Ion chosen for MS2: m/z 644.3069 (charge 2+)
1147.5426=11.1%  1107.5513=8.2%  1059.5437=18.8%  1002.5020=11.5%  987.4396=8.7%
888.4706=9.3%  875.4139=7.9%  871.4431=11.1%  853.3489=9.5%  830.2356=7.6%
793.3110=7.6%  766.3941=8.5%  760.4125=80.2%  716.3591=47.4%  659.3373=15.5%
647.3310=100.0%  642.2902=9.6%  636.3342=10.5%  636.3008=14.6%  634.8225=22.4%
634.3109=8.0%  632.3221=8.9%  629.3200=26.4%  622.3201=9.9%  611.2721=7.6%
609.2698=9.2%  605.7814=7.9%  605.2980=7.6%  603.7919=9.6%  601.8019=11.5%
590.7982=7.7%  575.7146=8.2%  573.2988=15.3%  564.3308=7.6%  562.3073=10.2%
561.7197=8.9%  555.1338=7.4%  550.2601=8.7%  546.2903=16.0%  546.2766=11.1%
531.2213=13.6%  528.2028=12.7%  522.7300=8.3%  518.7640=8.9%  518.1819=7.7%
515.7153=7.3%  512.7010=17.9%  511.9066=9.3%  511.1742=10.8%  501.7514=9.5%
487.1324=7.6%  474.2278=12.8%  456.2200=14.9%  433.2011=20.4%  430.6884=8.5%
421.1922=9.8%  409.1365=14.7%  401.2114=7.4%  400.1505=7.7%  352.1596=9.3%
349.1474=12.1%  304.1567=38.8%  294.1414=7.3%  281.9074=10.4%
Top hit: [Acetyl]-ADGNQLTLEER
Probability correct: 85%
Molecular formula: C52H86N16O22
Monoisotopic mass: 1286.6103 Da
Precursor mass error: -8.5 ppm
Intensity explained: 41%
Bond coverage: 8 of 10
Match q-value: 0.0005
Species: Homo sapiens
Observed mass: 1286.599 Da
Order not fixed by the main ion series: A1-D2, E10-R11
Peak annotations: y2 304.16 | b4 400.15 | y3 433.20 | y8²⁺ 501.75 | b5-NH3 511.17 | b5 528.20 | y4 546.29 | y5-H2O 629.32 | y5 647.33 | y6 760.41 | y7-NH3 871.44 | y7 888.47 | y8 1002.50 | y9 1059.54

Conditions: The origin of the sample is Homo sapiens. Sample details: strain: HIEC-6; treatment: anti-Golm1 (GP73) antibody pull-down; extract: immunoprecipitation. Protease: trypsin. The experiment used Bruker Daltonics timsTOF series as its mass spectrometer.